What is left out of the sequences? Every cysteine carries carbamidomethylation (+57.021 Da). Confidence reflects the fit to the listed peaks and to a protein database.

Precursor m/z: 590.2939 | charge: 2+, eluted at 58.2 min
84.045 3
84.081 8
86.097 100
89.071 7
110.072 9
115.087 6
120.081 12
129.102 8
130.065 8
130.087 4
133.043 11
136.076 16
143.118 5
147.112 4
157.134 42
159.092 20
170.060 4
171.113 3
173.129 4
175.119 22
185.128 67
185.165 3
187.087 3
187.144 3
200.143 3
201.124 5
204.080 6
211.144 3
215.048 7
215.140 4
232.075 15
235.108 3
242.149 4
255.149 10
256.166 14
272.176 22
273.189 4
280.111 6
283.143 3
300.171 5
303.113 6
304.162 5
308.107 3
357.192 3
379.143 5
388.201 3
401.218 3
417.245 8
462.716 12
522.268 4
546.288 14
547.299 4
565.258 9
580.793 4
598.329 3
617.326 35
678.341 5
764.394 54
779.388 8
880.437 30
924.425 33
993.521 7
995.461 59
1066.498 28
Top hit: IAACFAEIER (high)
Theoretical neutral mass: 1178.5754 Da
Explained peaks:
84.045 3 Imm-E-H2O
84.081 8 ?
86.097 100 Imm-L/I
89.071 7 ?
110.072 9 ?
115.087 6 ?
120.081 12 Imm-F
129.102 8 ?
130.065 8 ?
130.087 4 ?
133.043 11 Imm-C(cam)
136.076 16 ?
143.118 5 ?
147.112 4 ?
157.134 42 a2
159.092 20 ?
170.060 4 ?
171.113 3 ?
173.129 4 ?
175.119 22 y1
185.128 67 b2
185.165 3 ?
187.087 3 ?
187.144 3 ?
200.143 3 ?
201.124 5 ?
204.080 6 internal AC-CO
211.144 3 ?
215.048 7 ?
215.140 4 ?
232.075 15 internal AC
235.108 3 ?
242.149 4 ?
255.149 10 ?
256.166 14 b3
272.176 22 ?
273.189 4 ?
280.111 6 internal CF-CO
283.143 3 ?
300.171 5 ?
303.113 6 internal AAC
304.162 5 y2
308.107 3 internal CF
357.192 3 ?
379.143 5 internal ACF
388.201 3 ?
401.218 3 ?
417.245 8 y3
462.716 12 y7^2+
522.268 4 ?
546.288 14 y4
547.299 4 ?
565.258 9 ?
580.793 4 ?
598.329 3 ?
617.326 35 y5
678.341 5 ?
764.394 54 y6
779.388 8 ?
880.437 30 ?
924.425 33 y7
993.521 7 ?
995.461 59 y8
1066.498 28 y9

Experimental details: The sample is from Methylocystis hydrogenophila. The sample: strain: SC2; material: cells. Cleavage enzyme: trypsin. Acquisition was done on Q Exactive.